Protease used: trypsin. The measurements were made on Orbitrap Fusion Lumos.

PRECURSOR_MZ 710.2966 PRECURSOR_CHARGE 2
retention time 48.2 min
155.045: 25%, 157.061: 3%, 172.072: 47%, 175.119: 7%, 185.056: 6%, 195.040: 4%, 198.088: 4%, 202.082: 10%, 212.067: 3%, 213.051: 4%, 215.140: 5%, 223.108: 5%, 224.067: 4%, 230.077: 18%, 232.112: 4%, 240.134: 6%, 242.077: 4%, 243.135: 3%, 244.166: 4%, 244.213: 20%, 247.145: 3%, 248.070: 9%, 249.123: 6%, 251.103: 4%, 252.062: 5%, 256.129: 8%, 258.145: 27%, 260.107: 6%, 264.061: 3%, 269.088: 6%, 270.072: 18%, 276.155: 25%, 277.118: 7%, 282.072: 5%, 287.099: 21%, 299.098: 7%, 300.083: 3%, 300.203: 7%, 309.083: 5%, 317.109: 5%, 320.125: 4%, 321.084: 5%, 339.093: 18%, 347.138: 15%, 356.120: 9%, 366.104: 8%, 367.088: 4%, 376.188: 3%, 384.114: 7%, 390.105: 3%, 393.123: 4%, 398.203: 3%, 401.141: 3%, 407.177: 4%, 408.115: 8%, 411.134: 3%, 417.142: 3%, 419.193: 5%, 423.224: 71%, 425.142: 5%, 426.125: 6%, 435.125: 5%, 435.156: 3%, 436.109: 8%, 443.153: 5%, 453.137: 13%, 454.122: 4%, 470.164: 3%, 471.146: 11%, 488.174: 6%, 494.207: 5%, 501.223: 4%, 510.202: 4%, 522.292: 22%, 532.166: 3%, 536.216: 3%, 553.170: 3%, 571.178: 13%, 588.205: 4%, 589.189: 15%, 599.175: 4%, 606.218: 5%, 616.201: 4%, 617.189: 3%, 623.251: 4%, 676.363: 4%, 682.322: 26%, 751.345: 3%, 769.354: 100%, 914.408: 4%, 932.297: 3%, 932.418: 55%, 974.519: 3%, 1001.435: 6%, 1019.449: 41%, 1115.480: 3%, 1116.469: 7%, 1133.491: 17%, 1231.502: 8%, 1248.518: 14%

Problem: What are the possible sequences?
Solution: GNDNSYSC(cam)VFEK
Confidence in the match: firm
Also possible: -

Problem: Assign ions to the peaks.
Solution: 769.354: y6+ | 423.224: y3+ | 932.418: y7+ | 172.072: b2+ | 1019.449: y8+ | 258.145: y2-H2O+ | 682.322: y5+ | 276.155: y2+ | 155.045: b2-NH3+ | 522.292: y4+ | 287.099: b3+ | 230.077: int. ND | 270.072: b3-NH3+ | 1133.491: y9+ | 347.138: int. SC(cam)V | 1248.518: y10+ | 471.146: b5-NH3+ | 202.082: int. NS | 248.070: int. SC(cam) | 1231.502: y10-NH3+ | 1116.469: y9-NH3+ | 384.114: b4-NH3+ | 299.098: int. DNS-H2O | 277.118: int. FE | 260.107: int. C(cam)V | 1001.435: y8-H2O+ | 269.088: b3-H2O+ | 488.174: b5+ | 249.123: int. FE-CO | 317.109: int. DNS | 494.207: int. SC(cam)VF | 223.108: int. SY-CO | 914.408: y7-H2O+ | 251.103: int. SY | 232.112: int. C(cam)V-CO | 510.202: int. YSC(cam)V | 407.177: int. C(cam)VF | 393.123: int. YSC(cam)-H2O | 501.223: y8-H2O++ | 751.345: y6-H2O+ | 470.164: b5-H2O+ | 411.134: int. YSC(cam) | 401.141: b4+ | 1115.480: y9-H2O+ | 376.188: int. VFE | 536.216: int. C(cam)VFE | 247.145: int. VF